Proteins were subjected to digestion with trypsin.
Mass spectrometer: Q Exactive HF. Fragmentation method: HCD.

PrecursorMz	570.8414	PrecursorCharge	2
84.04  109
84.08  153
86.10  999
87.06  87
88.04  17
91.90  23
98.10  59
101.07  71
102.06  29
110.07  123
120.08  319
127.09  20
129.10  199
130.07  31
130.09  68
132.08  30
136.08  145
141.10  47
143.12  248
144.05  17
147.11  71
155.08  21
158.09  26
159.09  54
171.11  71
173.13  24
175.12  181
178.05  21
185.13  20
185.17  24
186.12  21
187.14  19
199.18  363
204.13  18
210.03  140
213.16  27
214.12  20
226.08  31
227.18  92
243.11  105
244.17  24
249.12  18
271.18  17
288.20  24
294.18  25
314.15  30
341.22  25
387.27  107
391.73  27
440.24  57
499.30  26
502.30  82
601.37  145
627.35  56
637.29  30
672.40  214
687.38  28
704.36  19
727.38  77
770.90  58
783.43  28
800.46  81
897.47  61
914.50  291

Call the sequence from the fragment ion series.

Precursor (2+) at m/z 570.8414: neutral mass 1139.668 Da.

Take water plus a proton (19.018) as the start and read the y series from the C-terminus:
y1 175.12: +156.10 = R
y2 288.20: +113.08 = L/I
y3 387.27: +99.07 = V
y4 502.30: +115.03 = D
y5 601.37: +99.07 = V
y6 672.40: +71.03 = A
y7 800.46: +128.06 = Q
y8 914.50: +114.04 = N
Between the last y ion and the whole peptide (MH+): 226.18 = maybe L/I + L/I

b ions in order from the N-terminus, measured from a proton (1.007):
b2 227.18: +226.17 = maybe L/I + L/I
b3 341.22: +114.04 = N

That gives (226.17 Da)NQAVDVLR; these steps do not settle the rest. Each L may be isoleucine.

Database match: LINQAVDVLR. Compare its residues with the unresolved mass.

LI accounts for the 226.17 gap (calc. 226.168).
Whole peptide: calculated 1139.666 Da, measured 1139.668.

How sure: secure, 99%
Ion assignments:
175.12: y1 +R
288.20: y2 +L
387.27: y3 +V
502.30: y4 +D
601.37: y5 +V
672.40: y6 +A
800.46: y7 +Q
914.50: y8 +N
227.18: b2 +LI
341.22: b3 +N
158.09: y1-NH3
271.18: y2-NH3
783.43: y7-NH3
391.73: y7-H2O++
897.47: y8-NH3
199.18: a2
143.12: int(AV-CO)
171.11: int(AV)
185.17: int(VL-CO)
213.16: int(VL)
243.11: int(NQ)
314.15: int(NQA)
84.04: Q-NH3 immonium
86.10: L/I immonium
87.06: N immonium
88.04: D immonium
101.07: Q immonium